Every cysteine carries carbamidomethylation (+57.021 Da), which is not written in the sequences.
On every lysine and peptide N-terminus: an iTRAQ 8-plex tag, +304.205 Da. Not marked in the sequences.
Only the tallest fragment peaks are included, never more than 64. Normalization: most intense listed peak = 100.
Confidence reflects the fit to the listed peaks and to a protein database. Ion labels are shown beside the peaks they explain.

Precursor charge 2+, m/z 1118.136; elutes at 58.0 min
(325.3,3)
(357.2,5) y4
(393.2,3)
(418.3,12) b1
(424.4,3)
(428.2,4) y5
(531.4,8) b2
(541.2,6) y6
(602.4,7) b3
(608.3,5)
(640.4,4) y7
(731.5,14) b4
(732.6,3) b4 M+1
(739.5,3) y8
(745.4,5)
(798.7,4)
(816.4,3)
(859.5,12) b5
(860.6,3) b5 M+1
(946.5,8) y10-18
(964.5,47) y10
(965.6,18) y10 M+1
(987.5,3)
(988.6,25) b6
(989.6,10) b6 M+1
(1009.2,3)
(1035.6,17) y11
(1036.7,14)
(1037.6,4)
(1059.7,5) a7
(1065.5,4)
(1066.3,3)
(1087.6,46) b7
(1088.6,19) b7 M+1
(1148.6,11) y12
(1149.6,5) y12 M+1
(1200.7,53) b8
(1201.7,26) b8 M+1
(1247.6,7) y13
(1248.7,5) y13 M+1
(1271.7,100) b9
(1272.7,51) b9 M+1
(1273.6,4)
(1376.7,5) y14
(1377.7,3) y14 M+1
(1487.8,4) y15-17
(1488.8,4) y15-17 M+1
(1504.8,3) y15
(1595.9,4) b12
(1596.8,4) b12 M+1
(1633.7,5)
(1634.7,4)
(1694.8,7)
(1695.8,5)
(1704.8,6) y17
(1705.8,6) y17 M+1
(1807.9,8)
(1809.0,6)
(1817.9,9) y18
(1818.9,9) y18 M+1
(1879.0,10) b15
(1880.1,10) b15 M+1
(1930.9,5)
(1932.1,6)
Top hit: LLAEQEVLAPQVVLAHGGS
Estimated confidence: very strong
PTMs: only the fixed ones | Formula: C93[13C]7H167N26[15N]O30 | Calculated mass: 2234.2577 Da | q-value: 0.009 | Protein match: Alpha-mannosidase (Man2b1, F7FG85) | Position in protein: 869-887 | Neutral mass: 2234.257 Da

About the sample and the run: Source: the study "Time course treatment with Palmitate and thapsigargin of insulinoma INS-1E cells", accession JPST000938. Organism(s): Rattus rattus. The sample: material: INS-1E insulinoma cells; strain: INS-1E. The digest was prepared with trypsin. The mass spectrometer used was LTQ Orbitrap Velos, with CID as the fragmentation method. The fragment scans are low resolution (about ±0.5 m/z).